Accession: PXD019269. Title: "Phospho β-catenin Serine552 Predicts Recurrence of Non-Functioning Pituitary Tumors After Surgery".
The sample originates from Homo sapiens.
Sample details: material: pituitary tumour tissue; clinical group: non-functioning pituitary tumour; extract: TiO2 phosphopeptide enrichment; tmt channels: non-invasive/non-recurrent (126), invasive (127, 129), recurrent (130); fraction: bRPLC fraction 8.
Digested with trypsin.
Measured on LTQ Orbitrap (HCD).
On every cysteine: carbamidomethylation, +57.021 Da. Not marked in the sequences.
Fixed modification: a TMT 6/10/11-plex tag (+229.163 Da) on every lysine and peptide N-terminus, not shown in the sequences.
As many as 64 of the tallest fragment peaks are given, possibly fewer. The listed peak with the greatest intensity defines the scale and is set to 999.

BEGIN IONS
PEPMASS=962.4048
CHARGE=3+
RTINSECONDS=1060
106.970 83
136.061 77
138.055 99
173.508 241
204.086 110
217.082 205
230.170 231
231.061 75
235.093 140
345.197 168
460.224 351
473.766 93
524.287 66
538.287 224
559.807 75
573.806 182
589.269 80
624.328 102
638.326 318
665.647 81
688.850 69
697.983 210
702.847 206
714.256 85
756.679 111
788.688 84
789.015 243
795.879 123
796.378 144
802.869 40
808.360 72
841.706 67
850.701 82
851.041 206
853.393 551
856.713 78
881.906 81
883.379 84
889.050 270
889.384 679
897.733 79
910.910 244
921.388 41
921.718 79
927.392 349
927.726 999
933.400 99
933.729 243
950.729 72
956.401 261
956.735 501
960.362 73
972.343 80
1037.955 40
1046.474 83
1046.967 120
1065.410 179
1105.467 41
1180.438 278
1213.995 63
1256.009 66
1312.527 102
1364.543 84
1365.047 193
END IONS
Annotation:
m/z 230.17: intact tag
m/z 345.20: b1
m/z 460.22: b2
m/z 473.77: b4^2+
m/z 538.29: b5^2+
m/z 573.81: b6^2+
m/z 589.27: b3
m/z 638.33: b7^2+
m/z 702.85: b8^2+
m/z 795.88: b10^2+
m/z 796.38: b10^2+ isotope
m/z 853.39: b11^2+
m/z 910.91: b12^2+
m/z 956.40: prec-H2O^3+
m/z 956.74: prec-NH3^3+
m/z 1037.96: b14-NH3^2+
m/z 1046.47: b14^2+
m/z 1046.97: b14^2+ isotope
m/z 1065.41: y10
m/z 1180.44: y11
Sequence: DDEKEAEEGEDDRDSANGEDDS (0.99)
Mods: only the fixed ones; Chemical formula: C106[13C]8H175N29[15N]2O56; Error: -2.9 ppm; Matched intensity: 40%; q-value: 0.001; Source protein: Heterogeneous nuclear ribonucleoproteins C1/C2 (HNRNPC, P07910); Location: 285-306; Organism: Homo sapiens; Stretches of unproven order: G9-E10, R13-D14, S15-S22